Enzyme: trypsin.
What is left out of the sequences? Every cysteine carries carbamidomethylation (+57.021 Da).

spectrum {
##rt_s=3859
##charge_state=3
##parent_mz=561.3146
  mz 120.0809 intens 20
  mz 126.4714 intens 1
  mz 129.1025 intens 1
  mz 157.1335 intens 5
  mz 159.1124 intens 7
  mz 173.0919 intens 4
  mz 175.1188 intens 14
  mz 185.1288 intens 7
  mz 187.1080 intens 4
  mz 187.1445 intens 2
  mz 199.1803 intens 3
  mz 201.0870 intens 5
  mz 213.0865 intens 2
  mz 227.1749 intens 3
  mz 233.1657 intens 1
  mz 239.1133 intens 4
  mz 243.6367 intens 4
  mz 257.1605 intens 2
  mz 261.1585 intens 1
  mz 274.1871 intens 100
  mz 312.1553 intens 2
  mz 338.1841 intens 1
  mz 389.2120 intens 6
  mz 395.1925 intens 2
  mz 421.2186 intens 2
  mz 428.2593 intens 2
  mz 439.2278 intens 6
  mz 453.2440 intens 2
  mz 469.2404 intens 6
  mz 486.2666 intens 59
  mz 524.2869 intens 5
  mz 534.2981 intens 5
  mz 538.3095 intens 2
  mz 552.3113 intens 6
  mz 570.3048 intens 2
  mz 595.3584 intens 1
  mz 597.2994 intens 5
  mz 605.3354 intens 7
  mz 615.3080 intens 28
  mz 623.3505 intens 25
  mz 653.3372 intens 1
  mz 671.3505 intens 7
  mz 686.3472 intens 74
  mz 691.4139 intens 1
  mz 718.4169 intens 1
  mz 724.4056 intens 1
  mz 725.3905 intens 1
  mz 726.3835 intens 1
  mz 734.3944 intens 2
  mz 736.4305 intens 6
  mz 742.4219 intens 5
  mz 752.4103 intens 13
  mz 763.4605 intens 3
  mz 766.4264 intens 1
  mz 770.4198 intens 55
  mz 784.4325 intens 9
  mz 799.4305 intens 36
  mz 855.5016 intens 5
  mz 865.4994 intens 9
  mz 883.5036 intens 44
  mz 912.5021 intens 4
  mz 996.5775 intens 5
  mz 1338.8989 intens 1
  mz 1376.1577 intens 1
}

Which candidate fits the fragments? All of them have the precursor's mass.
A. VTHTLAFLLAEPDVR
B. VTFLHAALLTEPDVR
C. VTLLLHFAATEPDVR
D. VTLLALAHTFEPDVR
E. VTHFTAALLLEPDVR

Candidate A. Compare the matched b and y ions: 15 for A, 6 for B, 6 for C, 6 for D and 7 for E.

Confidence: 0.99
Peaks accounted for: 120.0809 immonium F | 157.1335 LA-CO internal | 173.0919 AE-CO internal | 175.1188 y1 | 185.1288 LA internal | 199.1803 LL-CO internal | 201.0870 AE internal | 213.0865 PD internal | 227.1749 LL internal | 233.1657 FL-CO internal | 239.1133 TH internal | 243.6367 y4++ | 257.1605 y2-NH3 | 261.1585 FL internal | 274.1871 y2 | 312.1553 PDV internal | 338.1841 b3 | 389.2120 y3 | 421.2186 b4-H2O | 439.2278 b4 | 453.2440 THTL internal | 469.2404 y4-NH3 | 486.2666 y4 | 534.2981 b5-H2O | 552.3113 b5 | 595.3584 a6 | 597.2994 y5-H2O | 605.3354 b6-H2O | 615.3080 y5 | 623.3505 b6 | 686.3472 y6 | 742.4219 a7 | 752.4103 b7-H2O | 770.4198 b7 | 799.4305 y7 | 865.4994 b8-H2O | 883.5036 b8 | 996.5775 b9